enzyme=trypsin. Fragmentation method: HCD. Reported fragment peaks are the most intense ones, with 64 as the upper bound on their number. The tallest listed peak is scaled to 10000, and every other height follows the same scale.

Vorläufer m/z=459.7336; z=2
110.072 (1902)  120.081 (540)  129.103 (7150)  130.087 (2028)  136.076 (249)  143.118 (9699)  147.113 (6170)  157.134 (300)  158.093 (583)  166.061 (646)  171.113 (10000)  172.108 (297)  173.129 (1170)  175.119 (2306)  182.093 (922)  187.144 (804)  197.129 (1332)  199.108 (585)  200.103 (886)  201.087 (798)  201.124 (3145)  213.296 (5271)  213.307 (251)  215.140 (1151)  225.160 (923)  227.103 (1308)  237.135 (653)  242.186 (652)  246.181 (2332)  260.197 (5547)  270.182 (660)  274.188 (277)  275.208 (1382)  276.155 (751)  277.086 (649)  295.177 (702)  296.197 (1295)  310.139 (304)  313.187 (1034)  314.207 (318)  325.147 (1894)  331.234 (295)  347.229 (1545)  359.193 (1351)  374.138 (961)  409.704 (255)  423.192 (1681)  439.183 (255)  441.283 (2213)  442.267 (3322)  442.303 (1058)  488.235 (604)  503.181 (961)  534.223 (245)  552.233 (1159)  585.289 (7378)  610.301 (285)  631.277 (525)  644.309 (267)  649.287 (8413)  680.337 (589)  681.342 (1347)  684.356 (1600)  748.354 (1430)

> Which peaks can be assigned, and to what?
129.10 (y(1)-H2O) | 130.09 (y(1)-NH3) | 143.12 (a(2)) | 147.11 (y(1)) | 171.11 (b(2)) | 242.19 (a(3)) | 270.18 (b(3)) | 276.16 (y(2)) | 296.20 (int VVP) | 325.15 (y(5)^2+) | 359.19 (y(3)-CH4SO) | 374.14 (int PEM(+15.99)) | 423.19 (y(3)) | 488.24 (y(4)-CH4SO) | 503.18 (int PEM(+15.99)E) | 534.22 (y(4)-H2O) | 552.23 (y(4)) | 585.29 (y(5)-CH4SO) | 631.28 (y(5)-H2O) | 649.29 (y(5)) | 684.36 (y(6)-CH4SO) | 748.35 (y(6))

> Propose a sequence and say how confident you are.
AVVPEM(+15.99)EK 99%

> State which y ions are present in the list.
y1, y2, y3, y4, y5 and y6.